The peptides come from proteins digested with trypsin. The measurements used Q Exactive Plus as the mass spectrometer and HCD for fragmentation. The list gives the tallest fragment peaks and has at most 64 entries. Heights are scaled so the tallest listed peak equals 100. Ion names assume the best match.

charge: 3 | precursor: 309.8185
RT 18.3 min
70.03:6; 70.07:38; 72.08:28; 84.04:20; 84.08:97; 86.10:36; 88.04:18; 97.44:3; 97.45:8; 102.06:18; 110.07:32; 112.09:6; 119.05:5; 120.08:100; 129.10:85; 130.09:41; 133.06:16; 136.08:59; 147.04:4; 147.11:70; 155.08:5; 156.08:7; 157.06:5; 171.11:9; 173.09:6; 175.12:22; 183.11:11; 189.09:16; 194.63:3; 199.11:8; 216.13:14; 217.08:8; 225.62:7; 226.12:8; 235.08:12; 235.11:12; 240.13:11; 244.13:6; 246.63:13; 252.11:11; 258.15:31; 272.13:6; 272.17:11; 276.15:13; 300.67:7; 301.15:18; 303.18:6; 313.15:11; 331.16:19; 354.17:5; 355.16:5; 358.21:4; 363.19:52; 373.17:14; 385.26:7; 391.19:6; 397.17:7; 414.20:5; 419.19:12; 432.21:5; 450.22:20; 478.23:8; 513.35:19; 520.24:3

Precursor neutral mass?
926.434 Da, i.e. (m/z − 1.00728) × 3.

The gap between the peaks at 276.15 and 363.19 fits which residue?
Between the peaks lies a gap of 87.04, matching serine (S), for which the residue mass is 87.03.

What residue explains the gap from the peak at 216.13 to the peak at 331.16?
A gap of 115.03 fits aspartate (D), residue mass 115.03.

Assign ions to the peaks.
120.08,immonium F
84.08,immonium K-NH3
129.10,y(1)-H2O
147.11,y(1)
363.19,y(3)
130.09,y(1)-NH3
258.15,y(2)-H2O
450.22,y(4)
84.04,immonium E-H2O
331.16,b(3)
88.04,immonium D
102.06,immonium E
216.13,b(2)
276.15,y(2)
313.15,b(3)-H2O
199.11,b(2)-NH3
478.23,b(4)
173.09,y(3)-H2O²⁺
432.21,y(4)-H2O

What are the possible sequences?
SKDFSSEK - 99%

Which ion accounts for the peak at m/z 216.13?
m/z 216.13 is identified as b(2), representing the first 2 residues (SK), charge 1+.

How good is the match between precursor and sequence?
Using the theoretical m/z of 309.8188, one obtains an error of -0.9 ppm.

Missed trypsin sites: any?
1, C-terminal to K2.

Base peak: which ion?
What appears at m/z 120.08 is immonium F, namely the immonium ion of phenylalanine.